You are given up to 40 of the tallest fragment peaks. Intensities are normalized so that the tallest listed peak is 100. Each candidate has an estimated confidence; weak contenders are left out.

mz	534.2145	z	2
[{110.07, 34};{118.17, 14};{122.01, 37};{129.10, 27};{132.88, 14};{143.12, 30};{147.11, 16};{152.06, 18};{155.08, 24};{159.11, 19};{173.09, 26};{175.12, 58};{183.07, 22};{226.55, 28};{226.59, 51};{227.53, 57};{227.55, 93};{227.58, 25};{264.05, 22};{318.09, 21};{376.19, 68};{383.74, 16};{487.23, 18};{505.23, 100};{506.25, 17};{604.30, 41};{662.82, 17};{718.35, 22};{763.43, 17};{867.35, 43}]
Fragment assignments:
173.09,a2
175.12,y1
183.07,b2-H2O
376.19,y3
487.23,y4-H2O
505.23,y4
604.30,y5
718.35,y6
867.35,y7
Interpretation: EAC[+45.9877]NVESNR - 0.99
Modifications: methylthio (MMTS) blocking on C3
Molecular formula: C39H66N14O17S2
Precursor mass error: -2.6 ppm
Matched intensity: 40%
Backbone bonds with an ion: 6 of 8
Protein: Protein diaphanous homolog 3 (DIAPH3, Q9NSV4)
Protein's organism: Homo sapiens
Measured neutral mass: 1066.414 Da

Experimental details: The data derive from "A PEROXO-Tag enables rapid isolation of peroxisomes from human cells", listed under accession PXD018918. The origin of the sample is Homo sapiens. Experimental condition: strain: HEK293T; material: whole-cell lysate; extract: none (whole-cell digest); pool: Control-PEROXO and HA-PEROXO cells combined, high pH fractionated. enzyme=trypsin. Mass spectrometer used: Q Exactive HF-X.